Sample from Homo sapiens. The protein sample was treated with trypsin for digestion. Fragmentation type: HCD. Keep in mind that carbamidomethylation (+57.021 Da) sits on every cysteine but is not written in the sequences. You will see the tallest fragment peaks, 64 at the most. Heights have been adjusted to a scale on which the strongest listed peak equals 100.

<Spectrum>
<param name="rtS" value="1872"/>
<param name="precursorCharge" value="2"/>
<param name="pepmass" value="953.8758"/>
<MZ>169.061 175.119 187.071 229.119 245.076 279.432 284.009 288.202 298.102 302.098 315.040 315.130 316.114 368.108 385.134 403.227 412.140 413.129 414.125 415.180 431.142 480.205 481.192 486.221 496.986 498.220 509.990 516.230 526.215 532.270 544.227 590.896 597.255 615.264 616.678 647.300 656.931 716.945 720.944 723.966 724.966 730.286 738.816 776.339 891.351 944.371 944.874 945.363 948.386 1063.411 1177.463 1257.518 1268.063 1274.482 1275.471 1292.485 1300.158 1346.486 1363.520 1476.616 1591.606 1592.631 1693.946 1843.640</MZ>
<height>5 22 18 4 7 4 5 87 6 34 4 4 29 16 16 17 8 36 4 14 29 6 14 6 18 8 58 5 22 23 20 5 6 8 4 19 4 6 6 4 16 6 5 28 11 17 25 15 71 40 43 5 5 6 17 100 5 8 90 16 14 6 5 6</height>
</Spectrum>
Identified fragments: y1 (175.12), y2 (288.20), y3 (403.23), y4 (532.27), y5 (647.30), y6 (776.34), y8 (948.39), y9 (1063.41), y10 (1177.46), y11 (1292.49), y12 (1363.52), y13 (1476.62), y13^2+ (738.82), y14 (1591.61), b2 (187.07), b3 (316.11), b4 (431.14), b5 (544.23), b6 (615.26), b7 (730.29), y11-H2O (1274.48), y11-NH3 (1275.47), y12-NH3 (1346.49), b2-H2O (169.06), b3-H2O (298.10), b4-H2O (413.13), b5-H2O (526.22), b6-H2O (597.26), a5 (516.23), precursor-H2O^2+ (944.87), precursor-NH3^2+ (945.36), int. DL (229.12), int. ED (245.08), int. GED (302.10), int. GEDL (415.18)
Proposed peptide: Q[Deamidated]GEDLADNDGDEDEDIR
P(correct): 99%
Modified residues: deamidation on Q1 | Calculated monoisotopic mass: 1905.7348 Da | Explained intensity: 77% | Backbone bonds with an ion: 14 of 16 | Protein: Neuroligin-3 (NLGN3, Q9NZ94) | Taxon: Homo sapiens | Neutral mass: 1905.737 Da | Order not shown by the fragments: Q1-G2, G10-D11